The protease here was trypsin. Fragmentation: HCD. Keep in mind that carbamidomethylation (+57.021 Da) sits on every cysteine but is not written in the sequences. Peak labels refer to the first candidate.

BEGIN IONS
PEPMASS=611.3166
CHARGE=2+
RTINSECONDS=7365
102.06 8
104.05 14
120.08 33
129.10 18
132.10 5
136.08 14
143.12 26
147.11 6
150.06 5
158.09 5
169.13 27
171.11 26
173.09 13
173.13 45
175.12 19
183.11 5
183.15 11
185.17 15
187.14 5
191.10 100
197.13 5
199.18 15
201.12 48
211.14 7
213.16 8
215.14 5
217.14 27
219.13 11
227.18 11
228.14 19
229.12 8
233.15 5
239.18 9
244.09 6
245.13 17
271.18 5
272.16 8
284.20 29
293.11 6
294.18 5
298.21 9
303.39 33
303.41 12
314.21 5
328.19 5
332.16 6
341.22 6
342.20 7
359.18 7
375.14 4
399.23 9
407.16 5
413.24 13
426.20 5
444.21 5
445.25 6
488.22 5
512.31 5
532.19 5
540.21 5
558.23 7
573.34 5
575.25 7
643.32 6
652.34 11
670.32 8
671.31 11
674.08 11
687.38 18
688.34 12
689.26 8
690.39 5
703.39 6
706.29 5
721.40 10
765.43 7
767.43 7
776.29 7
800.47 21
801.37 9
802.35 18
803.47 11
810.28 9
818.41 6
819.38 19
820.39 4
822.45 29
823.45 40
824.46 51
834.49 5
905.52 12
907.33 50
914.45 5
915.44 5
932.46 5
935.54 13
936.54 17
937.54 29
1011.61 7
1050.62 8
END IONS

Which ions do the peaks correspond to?
102.06 imm(E) | 104.05 imm(M) | 173.09 y2-H2O | 191.10 y2 | 217.14 a2 | 245.13 b2 | 272.16 y3-H2O | 314.21 internal LVT | 332.16 internal SLM | 359.18 b3 | 375.14 internal MNE | 444.21 internal NESL | 445.25 internal SLML | 488.22 b4 | 558.23 b5-NH3 | 575.25 b5 | 670.32 b6-H2O | 671.31 b6-NH3 | 688.34 b6 | 801.37 b7-H2O | 802.35 b7-NH3 | 819.38 b7 | 914.45 b8-H2O | 915.44 b8-NH3 | 932.46 b8

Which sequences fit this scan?
IMNESLMLVTA
Certainty: very strong, 99%
Other candidates: n/a

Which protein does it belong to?
fumarate hydratase (Fum2, Q9W3X5), residues 442 to 452 (not unique: other genes encoding it, 1).

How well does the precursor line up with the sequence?
The error is +3.4 ppm relative to the theoretical m/z of 611.3145.

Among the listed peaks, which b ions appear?
b2, b3, b4, b5, b6, b7 and b8.